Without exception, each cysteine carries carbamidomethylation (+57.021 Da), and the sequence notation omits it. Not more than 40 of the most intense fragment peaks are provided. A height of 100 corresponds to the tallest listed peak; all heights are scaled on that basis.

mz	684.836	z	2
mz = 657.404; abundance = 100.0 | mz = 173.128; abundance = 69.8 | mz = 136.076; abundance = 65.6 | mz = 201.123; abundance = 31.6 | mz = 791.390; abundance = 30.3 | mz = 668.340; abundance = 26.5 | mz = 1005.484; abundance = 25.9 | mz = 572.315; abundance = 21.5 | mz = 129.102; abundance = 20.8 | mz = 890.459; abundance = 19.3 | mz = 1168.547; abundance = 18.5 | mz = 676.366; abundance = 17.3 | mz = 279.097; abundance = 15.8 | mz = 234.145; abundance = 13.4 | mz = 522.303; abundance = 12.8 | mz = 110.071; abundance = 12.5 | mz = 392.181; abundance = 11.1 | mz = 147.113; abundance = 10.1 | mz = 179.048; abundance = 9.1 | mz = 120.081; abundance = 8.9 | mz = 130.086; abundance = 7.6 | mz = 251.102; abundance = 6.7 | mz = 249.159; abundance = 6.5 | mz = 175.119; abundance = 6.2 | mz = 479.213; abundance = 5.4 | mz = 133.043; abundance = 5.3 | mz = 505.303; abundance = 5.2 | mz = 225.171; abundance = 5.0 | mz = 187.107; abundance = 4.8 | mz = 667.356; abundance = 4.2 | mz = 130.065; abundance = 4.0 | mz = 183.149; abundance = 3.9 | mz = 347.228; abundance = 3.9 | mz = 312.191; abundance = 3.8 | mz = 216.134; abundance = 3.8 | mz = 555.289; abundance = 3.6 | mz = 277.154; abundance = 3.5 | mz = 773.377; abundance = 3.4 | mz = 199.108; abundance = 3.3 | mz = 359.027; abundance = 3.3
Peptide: SLYDVDGNGTISK, 99%
Mods: none
Monoisotopic mass: 1367.6569 Da
Explained intensity: 62%
Bond coverage: 9 of 12
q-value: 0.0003
From protein: Recoverin (RCVRN, P21457)
Protein positions: 107-119
Specificity: one end was not made by the enzyme
Order not fixed by the main ion series: S1-L2, G7-N8, G9-T10
Assigned peaks:
y1-H2O 129.102
y1-NH3 130.086
imm(Y) 136.076
y1 147.113
a2 173.128
b2 201.123
y2-H2O 216.134
y2 234.145
int(LY-CO) 249.159
int(YD-CO) 251.102
int(LY) 277.154
int(YD) 279.097
y3 347.228
int(LYD) 392.181
b4 479.213
y5 505.303
y7 676.366
y8-H2O 773.377
y8 791.390
y9 890.459
y10 1005.484
y11 1168.547

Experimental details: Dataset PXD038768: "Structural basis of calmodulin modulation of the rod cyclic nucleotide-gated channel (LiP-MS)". The sample analysed here came from Bos taurus. Experimental condition: material: rod outer segment membranes. The protease here was trypsin. Instrument and fragmentation method: Orbitrap Exploris 480, HCD.